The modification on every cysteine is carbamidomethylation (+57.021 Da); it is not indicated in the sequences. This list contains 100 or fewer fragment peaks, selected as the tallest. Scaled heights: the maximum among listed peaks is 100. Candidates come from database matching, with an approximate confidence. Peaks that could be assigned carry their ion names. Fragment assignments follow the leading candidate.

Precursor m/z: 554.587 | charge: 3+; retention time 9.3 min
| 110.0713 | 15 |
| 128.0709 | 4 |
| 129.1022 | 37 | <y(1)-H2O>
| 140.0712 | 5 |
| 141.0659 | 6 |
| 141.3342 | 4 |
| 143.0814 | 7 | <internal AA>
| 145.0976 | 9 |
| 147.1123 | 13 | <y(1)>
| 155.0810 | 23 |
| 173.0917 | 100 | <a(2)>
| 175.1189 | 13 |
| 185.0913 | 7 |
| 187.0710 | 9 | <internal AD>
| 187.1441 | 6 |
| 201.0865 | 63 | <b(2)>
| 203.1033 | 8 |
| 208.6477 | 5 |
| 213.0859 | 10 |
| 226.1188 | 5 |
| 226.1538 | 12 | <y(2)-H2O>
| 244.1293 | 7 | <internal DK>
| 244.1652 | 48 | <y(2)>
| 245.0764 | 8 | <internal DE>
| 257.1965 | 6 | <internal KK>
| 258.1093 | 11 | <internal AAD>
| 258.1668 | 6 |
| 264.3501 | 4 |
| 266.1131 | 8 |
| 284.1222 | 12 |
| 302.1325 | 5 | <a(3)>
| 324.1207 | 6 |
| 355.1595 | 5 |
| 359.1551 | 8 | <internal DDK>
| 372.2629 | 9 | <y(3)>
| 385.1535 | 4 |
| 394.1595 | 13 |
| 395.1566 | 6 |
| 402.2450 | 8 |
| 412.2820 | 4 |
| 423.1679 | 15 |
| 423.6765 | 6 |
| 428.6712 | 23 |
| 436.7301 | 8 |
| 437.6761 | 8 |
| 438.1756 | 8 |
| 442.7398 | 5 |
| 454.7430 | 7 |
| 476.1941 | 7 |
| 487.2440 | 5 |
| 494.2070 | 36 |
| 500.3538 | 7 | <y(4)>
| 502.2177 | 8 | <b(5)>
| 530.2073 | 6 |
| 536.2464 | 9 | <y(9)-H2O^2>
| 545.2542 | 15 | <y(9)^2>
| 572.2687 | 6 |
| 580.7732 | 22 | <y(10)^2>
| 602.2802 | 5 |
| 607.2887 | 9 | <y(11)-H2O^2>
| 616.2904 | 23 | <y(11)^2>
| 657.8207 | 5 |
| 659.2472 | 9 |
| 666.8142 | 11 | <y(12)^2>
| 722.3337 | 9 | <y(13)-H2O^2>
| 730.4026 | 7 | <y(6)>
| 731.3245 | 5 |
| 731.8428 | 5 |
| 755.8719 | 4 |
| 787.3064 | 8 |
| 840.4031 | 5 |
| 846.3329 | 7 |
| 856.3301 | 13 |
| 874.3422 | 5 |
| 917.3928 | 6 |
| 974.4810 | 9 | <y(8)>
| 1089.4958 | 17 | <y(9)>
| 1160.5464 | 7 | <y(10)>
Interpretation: AEETAADEDDDKKPK, probability 0.99
PTMs: none
Molecular formula: C67H108N18O31
Calculated monoisotopic mass: 1660.7428 Da
Backbone bonds with an ion: 11 of 14
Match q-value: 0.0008
Neutral mass: 1660.739 Da
Termini: one end was not made by the enzyme
Order not shown by the fragments: A1-E2, E8-D9

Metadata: The sample was digested using trypsin. Acquisition details: instrument Q Exactive, fragmentation HCD.